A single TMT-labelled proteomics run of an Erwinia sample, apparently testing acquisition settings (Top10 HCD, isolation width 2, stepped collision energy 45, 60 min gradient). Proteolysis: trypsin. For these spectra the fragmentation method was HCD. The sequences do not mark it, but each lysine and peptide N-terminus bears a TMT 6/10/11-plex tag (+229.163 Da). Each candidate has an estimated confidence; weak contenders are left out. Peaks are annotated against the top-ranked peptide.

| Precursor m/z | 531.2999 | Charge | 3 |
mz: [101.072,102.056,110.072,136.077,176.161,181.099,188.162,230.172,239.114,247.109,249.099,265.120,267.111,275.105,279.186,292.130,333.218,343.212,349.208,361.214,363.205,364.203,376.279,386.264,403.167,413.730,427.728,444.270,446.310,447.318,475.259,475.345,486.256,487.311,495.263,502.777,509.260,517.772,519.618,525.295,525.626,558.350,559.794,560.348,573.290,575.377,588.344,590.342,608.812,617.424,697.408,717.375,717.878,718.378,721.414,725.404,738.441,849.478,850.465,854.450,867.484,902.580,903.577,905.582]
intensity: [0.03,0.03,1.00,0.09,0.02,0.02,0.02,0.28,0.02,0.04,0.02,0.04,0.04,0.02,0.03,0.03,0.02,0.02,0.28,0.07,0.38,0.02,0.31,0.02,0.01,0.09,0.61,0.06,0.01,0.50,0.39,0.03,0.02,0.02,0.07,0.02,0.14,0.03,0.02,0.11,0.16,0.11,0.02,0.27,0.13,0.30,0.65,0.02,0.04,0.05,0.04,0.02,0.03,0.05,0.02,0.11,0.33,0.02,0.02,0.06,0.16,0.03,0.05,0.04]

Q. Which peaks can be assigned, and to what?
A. {"376.28": "y1", "447.32": "y2", "575.38": "y3", "738.44": "y4", "867.48": "y5", "502.78": "y6++", "361.21": "b1", "475.26": "b2", "588.34": "b3", "725.40": "b4", "363.21": "b4++", "854.45": "b5", "427.73": "b5++", "509.26": "b6++", "573.29": "b7++", "608.81": "b8++", "558.35": "y3-NH3", "721.41": "y4-NH3", "849.48": "y5-H2O", "850.47": "y5-NH3", "333.22": "a1", "560.35": "a3", "697.41": "a4", "525.30": "precursor-H2O+++", "525.63": "precursor-NH3+++", "239.11": "internal HE-CO", "249.10": "internal HE-H2O", "267.11": "internal HE", "292.13": "internal YQ", "101.07": "imm(Q)", "102.06": "imm(E)", "110.07": "imm(H)", "136.08": "imm(Y)", "230.17": "cleaved tag"}

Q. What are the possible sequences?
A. MNLHEYQAK, 0.99

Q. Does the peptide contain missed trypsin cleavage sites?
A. No missed sites.

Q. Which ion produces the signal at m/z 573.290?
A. m/z 573.290: b7++, the first 7 residues (MNLHEYQ), charge 2+.

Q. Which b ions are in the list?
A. b1, b2, b3, b4, b5, b6, b7 and b8.

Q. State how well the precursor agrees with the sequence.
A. From the calculated m/z, 531.2937, an error of +11.6 ppm follows.